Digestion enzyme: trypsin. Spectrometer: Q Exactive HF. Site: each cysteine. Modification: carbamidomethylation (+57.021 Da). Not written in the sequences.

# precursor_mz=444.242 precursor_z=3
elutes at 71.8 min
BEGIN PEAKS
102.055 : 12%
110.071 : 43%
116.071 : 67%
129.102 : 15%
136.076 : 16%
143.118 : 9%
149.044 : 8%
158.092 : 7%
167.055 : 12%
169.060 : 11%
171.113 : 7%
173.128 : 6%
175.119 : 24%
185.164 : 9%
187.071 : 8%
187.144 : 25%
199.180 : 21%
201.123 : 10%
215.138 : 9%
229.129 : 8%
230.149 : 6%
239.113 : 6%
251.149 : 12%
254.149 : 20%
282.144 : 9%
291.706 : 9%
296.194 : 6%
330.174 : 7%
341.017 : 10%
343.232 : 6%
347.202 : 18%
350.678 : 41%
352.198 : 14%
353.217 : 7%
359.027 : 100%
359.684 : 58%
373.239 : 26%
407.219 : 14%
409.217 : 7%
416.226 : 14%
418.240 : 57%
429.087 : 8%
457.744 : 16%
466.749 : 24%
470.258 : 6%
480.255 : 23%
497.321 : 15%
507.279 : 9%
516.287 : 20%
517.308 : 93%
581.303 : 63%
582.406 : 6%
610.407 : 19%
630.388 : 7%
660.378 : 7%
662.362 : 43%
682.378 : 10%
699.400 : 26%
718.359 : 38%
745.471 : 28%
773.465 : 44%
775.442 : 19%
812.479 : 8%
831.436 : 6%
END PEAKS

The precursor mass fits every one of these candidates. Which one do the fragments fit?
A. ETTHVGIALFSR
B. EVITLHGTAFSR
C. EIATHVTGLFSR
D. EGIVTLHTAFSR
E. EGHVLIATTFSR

D, that is, EGIVTLHTAFSR. b and y ions that find a matching peak: 2 for A, 5 for B, 2 for C, 11 for D and 3 for E.

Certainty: almost certain, 99%
Fragment assignments: y1+ +R = 175.119, y3+ +FS = 409.217, y4+ +A = 480.255, y5+ +T = 581.303, y6+ +H = 718.359, y6++ = 359.684, y7+ +L = 831.436, y7++ = 416.226, y8++ +T = 466.749, y9++ +V = 516.287, b2+ +EG = 187.071, y1-NH3+ = 158.092, y6-H2O++ = 350.678, y7-H2O++ = 407.219, y8-H2O++ = 457.744, y9-H2O++ = 507.279, b2-H2O+ = 169.060, b3-H2O+ = 282.144, a1+ = 102.055, int(TLH) = 352.198, immonium H = 110.071
Probable co-eluting peptide: TKLLNEIVATAR, 3+, precursor 443.60. Ions: b2+ = 230.149, b3+ = 343.232, y3+ = 347.202, y4+ = 418.240, y5+ = 517.308, y6+ = 630.388, b6+ = 699.400, b7+ = 812.479